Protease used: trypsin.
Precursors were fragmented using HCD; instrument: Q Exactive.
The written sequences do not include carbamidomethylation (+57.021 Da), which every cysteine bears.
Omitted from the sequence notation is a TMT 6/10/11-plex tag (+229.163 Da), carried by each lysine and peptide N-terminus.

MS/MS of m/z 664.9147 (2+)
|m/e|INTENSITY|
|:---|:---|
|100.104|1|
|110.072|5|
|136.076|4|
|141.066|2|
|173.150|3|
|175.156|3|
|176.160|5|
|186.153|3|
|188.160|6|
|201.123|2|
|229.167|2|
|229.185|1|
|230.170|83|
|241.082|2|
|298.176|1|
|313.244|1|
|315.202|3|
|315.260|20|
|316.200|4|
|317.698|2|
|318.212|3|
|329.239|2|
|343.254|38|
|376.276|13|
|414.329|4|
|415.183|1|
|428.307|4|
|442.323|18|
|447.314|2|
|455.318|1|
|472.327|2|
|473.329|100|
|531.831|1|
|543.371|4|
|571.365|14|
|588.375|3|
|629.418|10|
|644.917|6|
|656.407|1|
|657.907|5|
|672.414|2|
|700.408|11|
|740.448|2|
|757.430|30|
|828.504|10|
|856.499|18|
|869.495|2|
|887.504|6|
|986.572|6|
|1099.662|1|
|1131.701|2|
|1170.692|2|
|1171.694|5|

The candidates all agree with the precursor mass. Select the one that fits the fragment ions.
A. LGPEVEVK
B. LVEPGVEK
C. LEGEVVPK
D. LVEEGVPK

Candidate D.

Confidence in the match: near certain
Peak identities: 473.33 is y2, 230.17 is tag ion, 343.25 is b1, 757.43 is b5, 315.26 is a1, 442.32 is b2, 856.50 is b6, 571.37 is b3, 376.28 is y1, 700.41 is b4, 828.50 is a6, 629.42 is y4, 887.50 is y6, 986.57 is y7, 414.33 is a2, 543.37 is a3, 672.41 is a4, 869.50 is y6-H2O, 740.45 is y5-H2O, 656.41 is precursor-NH3^2+, 455.32 is y2-H2O, 415.18 is int. VEEG